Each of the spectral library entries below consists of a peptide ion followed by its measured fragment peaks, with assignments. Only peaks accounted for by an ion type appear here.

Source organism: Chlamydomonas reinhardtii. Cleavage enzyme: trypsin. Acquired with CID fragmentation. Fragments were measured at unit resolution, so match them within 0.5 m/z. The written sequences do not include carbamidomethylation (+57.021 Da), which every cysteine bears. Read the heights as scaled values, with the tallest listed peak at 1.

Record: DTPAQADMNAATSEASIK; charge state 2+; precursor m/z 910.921
{634.31, 0.06} y6
{735.33, 0.08} y7
{803.07, 1.00} y16++
{806.45, 0.09} y8
{812.39, 0.17} b8-H2O
{877.46, 0.07} y9
{991.47, 0.09} y10
{1015.37, 0.05} b10
{1122.62, 0.09} y11
{1237.63, 0.15} y12
{1238.60, 0.08} y12 M+1
{1308.66, 0.13} y13
{1309.66, 0.08} y13 M+1
Match probability: 99%

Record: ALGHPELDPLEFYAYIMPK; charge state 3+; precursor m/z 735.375
{375.40, 0.25} y3
{488.45, 0.11} y4
{516.94, 0.17} y8++
{522.52, 0.17} b10++
{572.57, 0.12} y9-H2O++
{586.90, 0.28} b11++
{651.52, 0.31} y5 or b12-H2O++
{660.49, 0.35} b12++
{690.48, 0.15} a7
{722.50, 0.35} y6
{723.47, 0.13} y6 M+1
{777.46, 0.35} b14++
{833.56, 0.15} b8
{858.93, 0.24} b15++
{885.53, 0.27} y7
{886.56, 0.13} y7 M+1
{915.75, 1.00} b16++
{981.26, 0.67} b17++
{1032.57, 0.22} y8
{1033.54, 0.12} y8 M+1
{1172.64, 0.13} b11
Match probability: 99%

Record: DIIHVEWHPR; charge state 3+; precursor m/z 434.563
{201.26, 0.24} a2
{229.18, 0.09} b2
{272.30, 0.14} y2
{289.86, 0.06} b5++
{298.36, 0.16} y4++
{358.79, 0.36} y8+++
{396.40, 0.12} y9+++
{409.30, 0.05} y3
{412.25, 0.08} y6++
{479.33, 0.05} b4
{480.71, 0.33} y7++
{515.69, 0.04} b8++
{537.41, 1.00} y8++
{595.33, 0.05} y4
{707.34, 0.10} b6
{708.30, 0.04} b6 M+1
{724.28, 0.06} y5
{823.41, 0.09} y6
{824.37, 0.03} y6 M+1
Match probability: 99%